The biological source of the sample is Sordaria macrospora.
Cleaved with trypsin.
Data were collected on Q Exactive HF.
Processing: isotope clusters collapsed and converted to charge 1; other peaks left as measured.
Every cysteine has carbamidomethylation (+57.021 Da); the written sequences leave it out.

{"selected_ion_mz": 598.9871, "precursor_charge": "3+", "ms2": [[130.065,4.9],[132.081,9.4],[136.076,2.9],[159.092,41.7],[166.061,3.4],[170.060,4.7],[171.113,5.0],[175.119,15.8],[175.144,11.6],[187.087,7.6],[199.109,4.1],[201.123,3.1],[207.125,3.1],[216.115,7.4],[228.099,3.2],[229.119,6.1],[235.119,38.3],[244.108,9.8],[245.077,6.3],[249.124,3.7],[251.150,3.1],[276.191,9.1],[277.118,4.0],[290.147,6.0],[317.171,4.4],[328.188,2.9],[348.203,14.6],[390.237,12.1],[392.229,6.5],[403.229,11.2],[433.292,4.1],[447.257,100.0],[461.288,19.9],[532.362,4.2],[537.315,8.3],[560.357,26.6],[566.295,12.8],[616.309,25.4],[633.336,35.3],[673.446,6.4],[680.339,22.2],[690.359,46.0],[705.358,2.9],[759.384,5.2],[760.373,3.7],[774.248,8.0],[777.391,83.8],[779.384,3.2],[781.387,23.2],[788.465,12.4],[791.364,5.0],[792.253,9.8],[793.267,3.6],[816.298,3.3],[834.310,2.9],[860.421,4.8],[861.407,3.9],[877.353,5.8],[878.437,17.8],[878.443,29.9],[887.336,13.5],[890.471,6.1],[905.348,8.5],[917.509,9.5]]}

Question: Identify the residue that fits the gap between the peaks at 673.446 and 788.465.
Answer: Subtraction gives 115.019, which matches the residue mass of aspartate (D) (115.027).

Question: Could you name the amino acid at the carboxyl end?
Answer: R = arginine.

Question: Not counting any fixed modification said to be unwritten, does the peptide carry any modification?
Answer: None to report.

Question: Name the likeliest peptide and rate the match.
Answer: {"PHLIVLDEPTNYLDR": "high, 99%"}

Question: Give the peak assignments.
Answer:
* 175.119 = y_1 +R
* 290.147 = y_2 +D
* 403.229 = y_3 +L
* 566.295 = y_4 +Y
* 680.339 = y_5 +N
* 781.387 = y_6 +T
* 878.437 = y_7 +P
* 235.119 = b_2 +PH
* 348.203 = b_3 +L
* 461.288 = b_4 +I
* 560.357 = b_5 +V
* 673.446 = b_6 +L
* 788.465 = b_7 +D
* 917.509 = b_8 +E
* 860.421 = y_7-H2O
* 861.407 = y_7-NH3
* 207.125 = a_2
* 433.292 = a_4
* 532.362 = a_5
* 328.188 = int VLD
* 136.076 = immonium Y

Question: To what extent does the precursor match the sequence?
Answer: The theoretical value, m/z 598.9843, yields a relative error of +4.6 ppm.

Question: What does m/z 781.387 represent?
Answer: Identity of m/z 781.387: y_6 - the last 6 residues (TNYLDR), charge 1+.

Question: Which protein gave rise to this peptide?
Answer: Elongation factor 3 (SMACR_03040, A0A8S8ZNZ7), residues 927 to 941.